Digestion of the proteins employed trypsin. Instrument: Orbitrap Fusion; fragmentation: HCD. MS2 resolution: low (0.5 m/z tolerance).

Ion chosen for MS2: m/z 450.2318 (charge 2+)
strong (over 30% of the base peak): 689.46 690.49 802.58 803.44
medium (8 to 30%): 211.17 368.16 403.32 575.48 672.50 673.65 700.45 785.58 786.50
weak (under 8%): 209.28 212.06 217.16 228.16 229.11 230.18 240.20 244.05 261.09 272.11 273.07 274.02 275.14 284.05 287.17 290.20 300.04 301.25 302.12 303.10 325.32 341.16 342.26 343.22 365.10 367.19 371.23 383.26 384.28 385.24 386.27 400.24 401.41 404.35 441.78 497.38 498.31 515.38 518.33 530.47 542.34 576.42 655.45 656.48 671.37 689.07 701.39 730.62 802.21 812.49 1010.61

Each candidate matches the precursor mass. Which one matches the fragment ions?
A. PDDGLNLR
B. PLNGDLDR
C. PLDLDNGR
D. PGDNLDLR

B, peptide PLNGDLDR. Ion types: b and y; matched: 6 for A, 10 for B, 5 for C and 5 for D.

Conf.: 99%
Fragment annotation:
mz,ion
290.20,y2+
403.32,y3+
518.33,y4+
575.48,y5+
689.46,y6+
802.58,y7+
211.17,b2+
325.32,b3+
497.38,b5+
386.27,y3-NH3+
671.37,y6-H2O+
672.50,y6-NH3+
785.58,y7-NH3+
404.35,y3+ isotope
576.42,y5+ isotope
673.65,y6-NH3+ isotope
690.49,y6+ isotope
803.44,y7+ isotope